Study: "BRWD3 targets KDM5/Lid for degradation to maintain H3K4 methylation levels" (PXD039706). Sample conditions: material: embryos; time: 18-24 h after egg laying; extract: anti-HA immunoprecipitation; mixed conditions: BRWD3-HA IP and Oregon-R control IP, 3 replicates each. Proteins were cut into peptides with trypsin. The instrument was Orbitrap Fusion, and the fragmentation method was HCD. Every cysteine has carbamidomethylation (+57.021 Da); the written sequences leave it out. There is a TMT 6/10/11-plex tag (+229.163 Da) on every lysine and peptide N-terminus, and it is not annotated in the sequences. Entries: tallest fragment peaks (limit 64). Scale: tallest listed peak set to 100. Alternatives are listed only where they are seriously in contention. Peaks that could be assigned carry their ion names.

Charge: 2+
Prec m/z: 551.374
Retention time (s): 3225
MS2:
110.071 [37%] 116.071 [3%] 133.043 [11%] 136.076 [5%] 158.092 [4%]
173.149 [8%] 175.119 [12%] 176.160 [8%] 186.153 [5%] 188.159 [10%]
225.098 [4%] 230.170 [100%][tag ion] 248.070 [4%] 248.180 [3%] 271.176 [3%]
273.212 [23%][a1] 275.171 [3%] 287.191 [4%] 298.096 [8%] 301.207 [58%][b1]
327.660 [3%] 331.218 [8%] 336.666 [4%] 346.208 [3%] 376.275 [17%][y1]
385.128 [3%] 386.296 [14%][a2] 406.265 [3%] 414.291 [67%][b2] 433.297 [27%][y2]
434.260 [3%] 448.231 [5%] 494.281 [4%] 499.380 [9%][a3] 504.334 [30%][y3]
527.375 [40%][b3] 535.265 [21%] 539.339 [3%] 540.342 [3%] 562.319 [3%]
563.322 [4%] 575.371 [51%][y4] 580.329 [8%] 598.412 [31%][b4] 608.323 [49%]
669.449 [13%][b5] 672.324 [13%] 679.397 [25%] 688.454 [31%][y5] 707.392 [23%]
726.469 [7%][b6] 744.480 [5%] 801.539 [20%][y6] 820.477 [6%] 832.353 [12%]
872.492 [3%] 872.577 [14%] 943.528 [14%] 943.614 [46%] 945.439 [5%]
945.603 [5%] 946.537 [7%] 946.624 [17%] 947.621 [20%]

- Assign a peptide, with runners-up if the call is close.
  ALIAAGK - 99%

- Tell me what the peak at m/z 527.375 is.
  m/z 527.375 represents b3, namely the first 3 residues (ALI), charge 1+.

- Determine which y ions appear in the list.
  y1, y2, y3, y4, y5 and y6.

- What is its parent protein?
  H/ACA ribonucleoprotein complex subunit 4 (Nop60B, O44081), residues 389 to 395 (not unique: other genes encoding it, 1).